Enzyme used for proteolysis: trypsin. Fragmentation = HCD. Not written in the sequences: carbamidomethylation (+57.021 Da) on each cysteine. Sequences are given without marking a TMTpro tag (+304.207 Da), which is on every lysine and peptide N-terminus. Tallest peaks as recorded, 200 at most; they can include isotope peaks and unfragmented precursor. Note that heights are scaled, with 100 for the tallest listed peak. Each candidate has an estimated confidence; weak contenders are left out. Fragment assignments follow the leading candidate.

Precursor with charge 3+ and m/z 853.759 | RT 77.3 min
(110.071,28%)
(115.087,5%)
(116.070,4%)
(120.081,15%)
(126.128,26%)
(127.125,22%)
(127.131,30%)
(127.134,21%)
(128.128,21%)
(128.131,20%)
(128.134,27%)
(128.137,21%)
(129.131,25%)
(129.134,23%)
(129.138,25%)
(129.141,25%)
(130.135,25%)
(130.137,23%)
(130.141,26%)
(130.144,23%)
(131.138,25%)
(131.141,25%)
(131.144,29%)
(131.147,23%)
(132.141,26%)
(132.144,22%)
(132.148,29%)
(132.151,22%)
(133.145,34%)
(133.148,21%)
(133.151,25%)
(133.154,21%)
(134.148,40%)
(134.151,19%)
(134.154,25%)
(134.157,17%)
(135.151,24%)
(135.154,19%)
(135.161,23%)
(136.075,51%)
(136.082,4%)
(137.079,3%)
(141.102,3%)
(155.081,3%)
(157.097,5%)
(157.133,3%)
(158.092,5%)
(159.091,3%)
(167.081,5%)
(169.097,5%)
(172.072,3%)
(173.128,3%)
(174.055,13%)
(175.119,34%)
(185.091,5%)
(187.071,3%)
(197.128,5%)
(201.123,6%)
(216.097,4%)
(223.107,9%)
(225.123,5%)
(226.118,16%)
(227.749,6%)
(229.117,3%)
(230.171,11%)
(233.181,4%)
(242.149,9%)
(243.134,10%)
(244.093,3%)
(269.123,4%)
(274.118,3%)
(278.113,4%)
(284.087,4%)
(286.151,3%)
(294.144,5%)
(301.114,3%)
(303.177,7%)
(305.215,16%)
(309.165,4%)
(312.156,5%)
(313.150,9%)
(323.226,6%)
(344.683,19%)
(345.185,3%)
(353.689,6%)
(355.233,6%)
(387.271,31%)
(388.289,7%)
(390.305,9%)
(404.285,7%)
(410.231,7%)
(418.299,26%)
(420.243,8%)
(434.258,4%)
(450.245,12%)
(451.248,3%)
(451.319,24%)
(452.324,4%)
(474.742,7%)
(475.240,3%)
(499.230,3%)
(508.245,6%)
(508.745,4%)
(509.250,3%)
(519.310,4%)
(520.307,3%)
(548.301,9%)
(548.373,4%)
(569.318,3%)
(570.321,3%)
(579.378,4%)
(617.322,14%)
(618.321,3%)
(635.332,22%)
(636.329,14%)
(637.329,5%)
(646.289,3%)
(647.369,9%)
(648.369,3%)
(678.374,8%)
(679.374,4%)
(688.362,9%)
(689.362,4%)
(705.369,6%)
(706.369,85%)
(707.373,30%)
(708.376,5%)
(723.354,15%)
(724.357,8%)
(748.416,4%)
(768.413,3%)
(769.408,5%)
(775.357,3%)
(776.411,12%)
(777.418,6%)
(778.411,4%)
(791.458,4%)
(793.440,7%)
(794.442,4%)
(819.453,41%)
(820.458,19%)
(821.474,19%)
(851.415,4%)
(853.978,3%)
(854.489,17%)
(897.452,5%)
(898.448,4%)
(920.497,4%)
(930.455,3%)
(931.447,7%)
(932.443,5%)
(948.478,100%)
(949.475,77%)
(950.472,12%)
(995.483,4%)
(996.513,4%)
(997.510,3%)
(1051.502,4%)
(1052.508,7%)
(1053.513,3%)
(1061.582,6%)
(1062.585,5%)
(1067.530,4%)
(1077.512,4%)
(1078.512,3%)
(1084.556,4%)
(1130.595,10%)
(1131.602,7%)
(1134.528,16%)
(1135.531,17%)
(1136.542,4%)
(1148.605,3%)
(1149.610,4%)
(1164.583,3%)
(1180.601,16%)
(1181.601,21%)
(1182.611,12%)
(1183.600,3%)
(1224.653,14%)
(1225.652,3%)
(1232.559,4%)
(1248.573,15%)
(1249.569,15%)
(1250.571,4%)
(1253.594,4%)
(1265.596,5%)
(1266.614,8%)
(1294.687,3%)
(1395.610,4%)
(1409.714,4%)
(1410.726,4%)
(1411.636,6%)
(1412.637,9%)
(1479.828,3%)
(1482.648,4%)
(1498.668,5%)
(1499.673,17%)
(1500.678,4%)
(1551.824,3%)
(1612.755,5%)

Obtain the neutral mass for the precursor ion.
By the relation M = (m/z − 1.00728) × 3, M is 2558.255 Da.

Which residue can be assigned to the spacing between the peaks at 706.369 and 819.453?
That is a gap of 113.084, so it matches leucine or isoleucine (L/I) (residue mass 113.084).

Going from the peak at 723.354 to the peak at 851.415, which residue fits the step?
Observed 128.061, residue mass 128.059, matched to glutamine (Q).

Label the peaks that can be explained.
Imm-F	120.081
reporter	126.128
reporter	127.125
reporter	127.131
reporter	127.134
reporter	128.128
reporter	128.131
reporter	128.134
reporter	128.137
reporter	129.131
reporter	129.134
reporter	129.138
reporter	129.141
reporter	130.135
reporter	130.137
reporter	130.141
reporter	130.144
reporter	131.138
reporter	131.141
reporter	131.144
reporter	131.147
reporter	132.141
reporter	132.144
reporter	132.148
reporter	132.151
reporter	133.145
reporter	133.148
reporter	133.151
reporter	133.154
reporter	134.148
reporter	134.151
reporter	134.154
reporter	134.157
reporter	135.151
reporter	135.154
reporter	135.161
Imm-Y	136.075
Imm-Y iso1	137.079
y1-NH3+	158.092
Imm-W	159.091
int NG	172.072
int IS-CO	173.128
y1+	175.119
int GE	187.071
int IS	201.123
int QS	216.097
int LE-H2O	225.123
int PQ	226.118
int LE	243.134
int SW	274.118
int YN	278.113
y2-NH3+	286.151
int NGE	301.114
y2+	303.177
whole tag	305.215
int PQS	313.150
b1+	420.243
y3+	450.245
y3+ iso1	451.248
y7++	474.742
y7++ iso1	475.240
int PQSW	499.230
b3+	548.301
b4-H2O+	617.322
b4-H2O+ iso1	618.321
b4+	635.332
b4+ iso1	636.329
b4+ iso2	637.329
a5+	678.374
a5+ iso1	679.374
b5-H2O+	688.362
b5-H2O+ iso1	689.362
b5+	706.369
b5+ iso1	707.373
b5+ iso2	708.376
y5+	723.354
y5+ iso1	724.357
a6+	791.458
b6+	819.453
b6+ iso1	820.458
y6+	851.415
y7-H2O+	930.455
y7-NH3+	931.447
y7-NH3+ iso1	932.443
b8+	1061.582
b8+ iso1	1062.585
y8+	1077.512
y8+ iso1	1078.512
b9-H2O+	1130.595
b9-H2O+ iso1	1131.602
y9+	1134.528
y9+ iso1	1135.531
y9+ iso2	1136.542
b9+	1148.605
b9+ iso1	1149.610
y10+	1248.573
y10+ iso1	1249.569
y10+ iso2	1250.571
y11+	1411.636
y11+ iso1	1412.637
y12+	1498.668

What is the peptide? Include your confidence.
N(deam)GASALEISYNGEPQSWFQR 90%

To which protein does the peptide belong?
DNA (cytosine-5)-methyltransferase 1 (DNMT1, P26358), residues 1379 to 1398.

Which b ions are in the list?
b1, b3, b4, b5, b6, b8 and b9.

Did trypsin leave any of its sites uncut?
Missed sites: 0.

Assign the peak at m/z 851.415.
m/z 851.415 corresponds to y6+, i.e. the last 6 residues (QSWFQR), charge 1+.